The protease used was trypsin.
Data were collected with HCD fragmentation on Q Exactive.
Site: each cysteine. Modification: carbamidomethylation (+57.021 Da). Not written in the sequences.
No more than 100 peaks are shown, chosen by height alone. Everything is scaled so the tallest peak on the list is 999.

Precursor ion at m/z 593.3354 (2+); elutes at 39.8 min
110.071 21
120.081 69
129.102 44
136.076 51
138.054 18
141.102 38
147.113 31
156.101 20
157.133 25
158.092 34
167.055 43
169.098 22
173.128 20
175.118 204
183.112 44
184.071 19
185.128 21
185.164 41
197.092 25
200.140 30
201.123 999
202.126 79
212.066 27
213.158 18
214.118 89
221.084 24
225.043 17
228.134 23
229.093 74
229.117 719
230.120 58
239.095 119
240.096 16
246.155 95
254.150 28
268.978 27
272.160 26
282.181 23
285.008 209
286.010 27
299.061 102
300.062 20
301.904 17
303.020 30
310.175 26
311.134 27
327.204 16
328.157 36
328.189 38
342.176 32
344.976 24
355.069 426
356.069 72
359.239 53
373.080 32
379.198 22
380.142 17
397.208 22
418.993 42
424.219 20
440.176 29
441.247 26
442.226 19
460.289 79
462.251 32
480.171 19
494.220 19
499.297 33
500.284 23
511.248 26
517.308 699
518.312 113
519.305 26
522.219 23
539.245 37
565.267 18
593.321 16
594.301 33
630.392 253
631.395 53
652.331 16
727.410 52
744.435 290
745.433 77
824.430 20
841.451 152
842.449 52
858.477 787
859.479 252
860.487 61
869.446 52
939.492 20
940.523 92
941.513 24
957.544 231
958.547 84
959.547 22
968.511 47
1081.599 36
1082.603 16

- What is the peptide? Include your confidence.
    DLVNNLGTIAR (prob. 0.99)

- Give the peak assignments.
  157.133 internal-IA-CO | 158.092 y1-NH3 | 175.118 y1 | 185.128 internal-IA | 185.164 internal-LV-CO | 200.140 internal-NL-CO | 201.123 a2 | 202.126 a2 isotope | 213.158 internal-LV | 214.118 internal-VN | 228.134 internal-NL | 229.093 internal-NN | 229.117 b2 | 230.120 b2 isotope | 246.155 y2 | 254.150 internal-LGT-H2O | 272.160 internal-LGT | 310.175 b3-H2O | 327.204 internal-LVN | 328.189 b3 | 342.176 internal-NNL | 359.239 y3 | 424.219 b4-H2O | 441.247 internal-LVNN | 442.226 b4 | 460.289 y4 | 499.297 y5-H2O | 500.284 y5-NH3 | 517.308 y5 | 518.312 y5 isotope | 539.245 b5-NH3 | 630.392 y6 | 631.395 y6 isotope | 652.331 b6-NH3 | 727.410 y7-NH3 | 744.435 y7 | 745.433 y7 isotope | 841.451 y8-NH3 | 842.449 y8-NH3 isotope | 858.477 y8 | 859.479 y8 isotope | 860.487 y8 2nd isotope | 957.544 y9 | 958.547 y9 isotope | 959.547 y9 2nd isotope

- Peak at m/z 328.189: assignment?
  m/z 328.189 is due to b3, that is, the first 3 residues (DLV), charge 1+.